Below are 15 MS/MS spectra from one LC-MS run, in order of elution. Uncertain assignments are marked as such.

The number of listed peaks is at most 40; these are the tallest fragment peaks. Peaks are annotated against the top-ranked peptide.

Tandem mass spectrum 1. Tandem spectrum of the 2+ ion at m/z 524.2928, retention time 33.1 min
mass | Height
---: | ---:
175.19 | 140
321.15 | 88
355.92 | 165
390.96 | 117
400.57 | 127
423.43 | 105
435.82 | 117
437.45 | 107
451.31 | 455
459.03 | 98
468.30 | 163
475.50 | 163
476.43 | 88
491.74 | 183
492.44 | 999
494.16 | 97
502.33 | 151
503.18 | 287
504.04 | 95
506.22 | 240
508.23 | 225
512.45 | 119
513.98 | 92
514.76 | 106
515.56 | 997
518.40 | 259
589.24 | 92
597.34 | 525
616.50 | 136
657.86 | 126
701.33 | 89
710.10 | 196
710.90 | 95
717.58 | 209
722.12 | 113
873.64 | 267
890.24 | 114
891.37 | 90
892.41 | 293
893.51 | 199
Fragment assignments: none made
Best candidate: unassigned

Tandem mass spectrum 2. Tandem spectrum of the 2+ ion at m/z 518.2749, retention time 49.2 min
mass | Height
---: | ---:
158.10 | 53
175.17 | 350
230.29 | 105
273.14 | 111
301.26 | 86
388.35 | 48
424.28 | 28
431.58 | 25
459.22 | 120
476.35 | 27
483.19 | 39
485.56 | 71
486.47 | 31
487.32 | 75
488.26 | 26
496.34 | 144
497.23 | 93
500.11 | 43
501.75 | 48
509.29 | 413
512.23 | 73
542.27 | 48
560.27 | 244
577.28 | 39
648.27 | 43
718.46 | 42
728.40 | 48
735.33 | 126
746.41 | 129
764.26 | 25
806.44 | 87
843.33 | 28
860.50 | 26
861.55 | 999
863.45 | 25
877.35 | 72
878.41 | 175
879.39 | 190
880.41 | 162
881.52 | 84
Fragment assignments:
- y1+, 175.17
- y3+, 476.35
- y6+, 735.33
- b1+, 301.26
- b4+, 560.27
- b5+, 746.41
- b6+, 861.55
- y1-NH3+, 158.10
- y3-NH3+, 459.22
- b4-H2O+, 542.27
- b5-H2O+, 728.40
- a1+ or y2-NH3+, 273.14
- precursor-H2O++, 509.29
Best candidate: [TMT6plex]-ATASWDR
ID confidence: 0.50
Other possibilities: none in contention

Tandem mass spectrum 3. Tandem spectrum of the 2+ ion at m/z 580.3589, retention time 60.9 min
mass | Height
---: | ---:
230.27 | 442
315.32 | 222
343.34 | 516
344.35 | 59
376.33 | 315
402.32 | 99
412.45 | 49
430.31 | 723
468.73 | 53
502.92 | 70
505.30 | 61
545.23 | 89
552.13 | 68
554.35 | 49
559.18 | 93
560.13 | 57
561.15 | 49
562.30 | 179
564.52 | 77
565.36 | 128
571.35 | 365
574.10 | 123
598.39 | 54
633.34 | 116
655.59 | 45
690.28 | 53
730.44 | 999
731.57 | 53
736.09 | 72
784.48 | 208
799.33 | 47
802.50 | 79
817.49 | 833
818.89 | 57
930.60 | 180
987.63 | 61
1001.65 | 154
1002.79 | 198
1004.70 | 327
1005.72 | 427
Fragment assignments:
- y1+, 376.33
- y2+, 505.30
- y3+, 562.30
- y4+, 633.34
- y5+, 730.44
- y6+, 817.49
- b1+, 343.34
- b2+, 430.31
- b4+, 598.39
- b5+, 655.59
- b6+, 784.48
- y3-NH3+, 545.23
- b2-H2O+, 412.45
- a1+, 315.32
- a2+, 402.32
- precursor-H2O++, 571.35
- y5+ 13C, 731.57
Best candidate: [TMT6plex]-LSPAGEK[TMT6plex]
ID confidence: 0.95
Other possibilities: none in contention
Elemental formula: C46[13C]8H92N10[15N]2O15
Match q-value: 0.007
Protein's organism: Paratrimastix pyriformis

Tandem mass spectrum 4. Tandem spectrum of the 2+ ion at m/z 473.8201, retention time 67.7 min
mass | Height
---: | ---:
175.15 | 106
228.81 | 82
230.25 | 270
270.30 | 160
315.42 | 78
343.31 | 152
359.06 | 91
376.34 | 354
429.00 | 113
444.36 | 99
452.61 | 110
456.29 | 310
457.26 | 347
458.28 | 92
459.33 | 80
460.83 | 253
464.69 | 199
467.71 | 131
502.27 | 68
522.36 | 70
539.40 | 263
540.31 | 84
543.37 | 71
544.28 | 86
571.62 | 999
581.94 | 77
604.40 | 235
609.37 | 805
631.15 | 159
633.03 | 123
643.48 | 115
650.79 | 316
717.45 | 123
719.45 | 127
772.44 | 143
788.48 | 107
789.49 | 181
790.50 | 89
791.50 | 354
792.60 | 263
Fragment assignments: none made
Best candidate: not identified

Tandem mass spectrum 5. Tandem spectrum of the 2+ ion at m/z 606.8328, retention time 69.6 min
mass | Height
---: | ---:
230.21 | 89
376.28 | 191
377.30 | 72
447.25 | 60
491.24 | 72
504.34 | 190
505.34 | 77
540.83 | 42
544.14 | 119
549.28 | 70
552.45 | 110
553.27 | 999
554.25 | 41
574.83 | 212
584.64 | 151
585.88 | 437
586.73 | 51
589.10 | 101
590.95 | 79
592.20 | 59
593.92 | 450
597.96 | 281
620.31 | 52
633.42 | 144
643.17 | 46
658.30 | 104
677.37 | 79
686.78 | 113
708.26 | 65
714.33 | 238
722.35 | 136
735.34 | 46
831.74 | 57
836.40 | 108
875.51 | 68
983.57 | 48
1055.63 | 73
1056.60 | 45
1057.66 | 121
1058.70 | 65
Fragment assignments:
- y7+, 735.34
- y8+, 836.40
- b3+, 549.28
- b4+, 620.31
- b5+, 677.37
- b7+, 875.51
- precursor-H2O++, 597.96
Best candidate: [TMT6plex]-FTAAGPTYR
ID confidence: 0.90
Other possibilities: none in contention
Elemental formula: C53[13C]4H86N13[15N]O15
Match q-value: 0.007
Protein's organism: Paratrimastix pyriformis

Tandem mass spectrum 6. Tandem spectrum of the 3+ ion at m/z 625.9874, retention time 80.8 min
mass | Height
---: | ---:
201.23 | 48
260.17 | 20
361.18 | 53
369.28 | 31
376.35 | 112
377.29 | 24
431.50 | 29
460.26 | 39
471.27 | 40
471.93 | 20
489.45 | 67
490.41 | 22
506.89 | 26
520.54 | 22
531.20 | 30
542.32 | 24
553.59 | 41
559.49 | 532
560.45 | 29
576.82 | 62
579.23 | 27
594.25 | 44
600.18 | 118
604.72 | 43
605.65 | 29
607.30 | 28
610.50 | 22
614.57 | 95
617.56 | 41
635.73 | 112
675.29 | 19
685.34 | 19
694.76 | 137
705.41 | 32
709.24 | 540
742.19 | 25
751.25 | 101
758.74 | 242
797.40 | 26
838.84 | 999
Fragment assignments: none made
Best candidate: no peptide assigned

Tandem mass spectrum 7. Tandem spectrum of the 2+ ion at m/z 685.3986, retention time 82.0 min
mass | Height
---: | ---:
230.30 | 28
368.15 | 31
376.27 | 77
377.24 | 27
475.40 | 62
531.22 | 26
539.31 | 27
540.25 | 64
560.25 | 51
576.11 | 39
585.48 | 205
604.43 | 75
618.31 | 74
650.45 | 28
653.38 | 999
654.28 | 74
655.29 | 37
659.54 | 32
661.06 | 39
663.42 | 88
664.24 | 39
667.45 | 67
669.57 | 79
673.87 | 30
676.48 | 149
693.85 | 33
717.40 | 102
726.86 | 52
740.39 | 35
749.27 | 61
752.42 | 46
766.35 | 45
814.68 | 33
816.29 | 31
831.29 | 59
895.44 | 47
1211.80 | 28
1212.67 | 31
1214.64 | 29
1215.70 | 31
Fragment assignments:
- y6+, 740.39
- b3+, 531.22
- b6-H2O+, 814.68
- precursor-H2O++, 676.48
Best candidate: [TMT6plex]-STIVTTYVTR
ID confidence: 0.45
Other possibilities: none in contention

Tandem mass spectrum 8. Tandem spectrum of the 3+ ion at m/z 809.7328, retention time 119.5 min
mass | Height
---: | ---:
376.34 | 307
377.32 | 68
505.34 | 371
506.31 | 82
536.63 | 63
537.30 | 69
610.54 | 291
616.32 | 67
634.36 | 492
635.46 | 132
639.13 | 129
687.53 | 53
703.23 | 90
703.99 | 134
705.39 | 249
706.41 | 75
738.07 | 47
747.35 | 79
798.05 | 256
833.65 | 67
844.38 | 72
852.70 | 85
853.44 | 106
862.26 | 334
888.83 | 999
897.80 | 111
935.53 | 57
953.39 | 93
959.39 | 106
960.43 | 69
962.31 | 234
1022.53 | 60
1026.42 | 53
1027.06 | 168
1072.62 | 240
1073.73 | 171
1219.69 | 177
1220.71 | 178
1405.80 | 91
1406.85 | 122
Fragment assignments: none made
Best candidate: unidentified

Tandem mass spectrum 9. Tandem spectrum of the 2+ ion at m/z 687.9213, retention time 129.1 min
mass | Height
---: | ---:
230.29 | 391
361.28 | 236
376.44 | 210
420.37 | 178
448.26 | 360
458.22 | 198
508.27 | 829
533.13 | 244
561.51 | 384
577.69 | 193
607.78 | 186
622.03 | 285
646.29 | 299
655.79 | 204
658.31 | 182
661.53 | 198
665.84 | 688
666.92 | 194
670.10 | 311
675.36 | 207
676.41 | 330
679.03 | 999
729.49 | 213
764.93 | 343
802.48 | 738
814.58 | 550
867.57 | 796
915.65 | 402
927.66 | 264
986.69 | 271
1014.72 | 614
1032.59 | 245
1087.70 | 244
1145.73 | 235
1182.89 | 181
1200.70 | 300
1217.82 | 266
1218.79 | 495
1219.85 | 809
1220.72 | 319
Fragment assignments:
- y7+, 814.58
- y8+, 927.66
- y9+, 1014.72
- y9++, 508.27
- b1+, 361.28
- b2+, 448.26
- b3+, 561.51
- b5+, 802.48
- b6+, 915.65
- b7+, 986.69
- b8+, 1087.70
- b9+, 1200.70
- b9-H2O+, 1182.89
- a2+, 420.37
- a4+, 661.53
- precursor-H2O++, 679.03
Best candidate: [TMT6plex]-MSIQLLATLR
ID confidence: 0.99
Other possibilities: none in contention
Elemental formula: C58[13C]4H112N15[15N]O16S
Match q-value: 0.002
Protein's organism: Paratrimastix pyriformis

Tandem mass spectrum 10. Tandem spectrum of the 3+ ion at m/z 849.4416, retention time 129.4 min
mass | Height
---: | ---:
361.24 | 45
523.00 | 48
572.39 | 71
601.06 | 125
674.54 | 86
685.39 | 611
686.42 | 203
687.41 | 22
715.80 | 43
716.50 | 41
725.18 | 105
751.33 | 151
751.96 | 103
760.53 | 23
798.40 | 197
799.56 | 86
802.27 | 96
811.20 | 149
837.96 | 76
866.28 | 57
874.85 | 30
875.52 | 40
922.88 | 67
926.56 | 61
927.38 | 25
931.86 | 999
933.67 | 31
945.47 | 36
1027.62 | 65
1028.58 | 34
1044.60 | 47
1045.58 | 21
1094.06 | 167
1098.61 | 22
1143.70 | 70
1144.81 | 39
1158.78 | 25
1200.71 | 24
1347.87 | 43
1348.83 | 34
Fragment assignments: none made
Best candidate: unknown

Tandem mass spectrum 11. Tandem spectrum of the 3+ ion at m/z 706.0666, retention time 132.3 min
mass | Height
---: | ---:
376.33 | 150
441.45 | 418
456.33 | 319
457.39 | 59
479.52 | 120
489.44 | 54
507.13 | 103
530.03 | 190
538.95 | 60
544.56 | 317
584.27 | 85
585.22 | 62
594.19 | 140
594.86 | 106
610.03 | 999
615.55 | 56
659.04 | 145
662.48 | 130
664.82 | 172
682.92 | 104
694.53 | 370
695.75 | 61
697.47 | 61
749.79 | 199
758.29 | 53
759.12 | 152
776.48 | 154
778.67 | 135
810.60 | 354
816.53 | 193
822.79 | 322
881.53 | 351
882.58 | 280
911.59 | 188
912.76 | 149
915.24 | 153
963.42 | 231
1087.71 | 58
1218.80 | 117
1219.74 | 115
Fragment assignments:
- y8+, 911.59
- y8++, 456.33
- y14++, 810.60
- b8++, 538.95
- b12++, 759.12
- b13++, 822.79
- b15++, 915.24
- b8-H2O++, 530.03
Best candidate: [TMT6plex]-VAPETTFTEPTLQLALR
ID confidence: 0.50
Other possibilities: none in contention

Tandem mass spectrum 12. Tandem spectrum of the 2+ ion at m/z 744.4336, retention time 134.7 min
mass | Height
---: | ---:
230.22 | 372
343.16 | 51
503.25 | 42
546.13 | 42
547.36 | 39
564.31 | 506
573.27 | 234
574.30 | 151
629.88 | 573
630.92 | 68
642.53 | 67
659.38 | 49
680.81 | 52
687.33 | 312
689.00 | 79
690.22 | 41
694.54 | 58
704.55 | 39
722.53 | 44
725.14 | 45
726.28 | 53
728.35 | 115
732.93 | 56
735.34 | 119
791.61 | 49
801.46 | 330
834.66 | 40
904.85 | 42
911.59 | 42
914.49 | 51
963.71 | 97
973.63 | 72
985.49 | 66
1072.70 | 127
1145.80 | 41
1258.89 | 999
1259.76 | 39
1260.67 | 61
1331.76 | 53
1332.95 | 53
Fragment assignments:
- y7+, 801.46
- y8+, 914.49
- y9+, 985.49
- y10+, 1072.70
- b2+, 503.25
- b3+, 574.30
- b4+, 687.33
- a4+, 659.38
- precursor-H2O++, 735.34
Best candidate: [TMT6plex]-WSALPPLTFAR
ID confidence: 0.85
Other possibilities: none in contention
Elemental formula: C69[13C]4H111N16[15N]O16
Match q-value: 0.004
Protein's organism: Paratrimastix pyriformis

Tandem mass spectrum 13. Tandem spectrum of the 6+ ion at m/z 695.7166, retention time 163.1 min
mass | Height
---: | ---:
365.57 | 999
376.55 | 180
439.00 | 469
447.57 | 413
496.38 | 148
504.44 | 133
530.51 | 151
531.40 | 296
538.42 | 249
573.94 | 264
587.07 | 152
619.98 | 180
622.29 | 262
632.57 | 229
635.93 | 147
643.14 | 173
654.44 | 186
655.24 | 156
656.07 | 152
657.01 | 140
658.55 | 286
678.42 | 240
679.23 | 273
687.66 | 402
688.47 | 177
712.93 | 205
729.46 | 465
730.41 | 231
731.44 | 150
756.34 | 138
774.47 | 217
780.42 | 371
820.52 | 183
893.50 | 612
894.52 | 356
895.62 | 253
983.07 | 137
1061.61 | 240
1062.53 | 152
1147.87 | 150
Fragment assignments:
- y2+, 504.44
- y4+, 729.46
- y4++, 365.57
- y5++, 439.00
- y10++, 687.66
- y12++, 774.47
- b6+, 780.42
- b7+, 893.50
- b9+, 1061.61
- y4+ 13C, 730.41
- b7+ 13C, 894.52
- b9+ 13C, 1062.53
Best candidate: [TMT6plex]-LGPDPALPAPPGSITPLAGLAAPGSSSSSPESALFPQQK[TMT6plex]
ID confidence: 0.90
Other possibilities: none in contention
Elemental formula: C182[13C]8H304N44[15N]2O58
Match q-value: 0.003
Protein's organism: Paratrimastix pyriformis

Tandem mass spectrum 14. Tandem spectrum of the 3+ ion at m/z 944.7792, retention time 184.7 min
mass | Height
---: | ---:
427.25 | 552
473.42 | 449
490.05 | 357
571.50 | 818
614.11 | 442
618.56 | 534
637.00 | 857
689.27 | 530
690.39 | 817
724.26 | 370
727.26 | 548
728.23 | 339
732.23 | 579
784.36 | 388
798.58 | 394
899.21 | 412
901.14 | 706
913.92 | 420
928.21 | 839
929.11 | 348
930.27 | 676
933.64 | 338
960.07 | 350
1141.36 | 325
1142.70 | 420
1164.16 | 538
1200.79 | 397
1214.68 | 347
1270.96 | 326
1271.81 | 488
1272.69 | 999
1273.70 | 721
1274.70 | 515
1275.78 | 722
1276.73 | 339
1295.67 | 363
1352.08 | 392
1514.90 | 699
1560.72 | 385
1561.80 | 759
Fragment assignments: none made
Best candidate: unidentified

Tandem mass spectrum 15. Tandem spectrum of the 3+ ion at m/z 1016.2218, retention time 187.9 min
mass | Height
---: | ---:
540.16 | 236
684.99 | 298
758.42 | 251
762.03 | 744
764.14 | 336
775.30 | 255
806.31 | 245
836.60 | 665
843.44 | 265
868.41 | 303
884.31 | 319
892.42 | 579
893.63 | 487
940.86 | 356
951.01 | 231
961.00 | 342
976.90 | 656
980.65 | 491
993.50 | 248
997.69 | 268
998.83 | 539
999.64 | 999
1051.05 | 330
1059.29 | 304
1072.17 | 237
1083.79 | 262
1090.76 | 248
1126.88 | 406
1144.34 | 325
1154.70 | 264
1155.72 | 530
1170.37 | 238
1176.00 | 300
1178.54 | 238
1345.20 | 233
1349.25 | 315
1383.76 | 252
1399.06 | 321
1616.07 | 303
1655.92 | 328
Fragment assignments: none made
Best candidate: no peptide assigned

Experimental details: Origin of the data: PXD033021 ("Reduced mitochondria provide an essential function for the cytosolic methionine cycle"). The sample is from Paratrimastix pyriformis. Recorded for this sample: material: cells; tmt channels: differential centrifugation subcellular fractions (LOPIT). The digestion used trypsin. Note that the data were acquired on Orbitrap Fusion with CID fragmentation. MS2 resolution: low (0.5 m/z tolerance).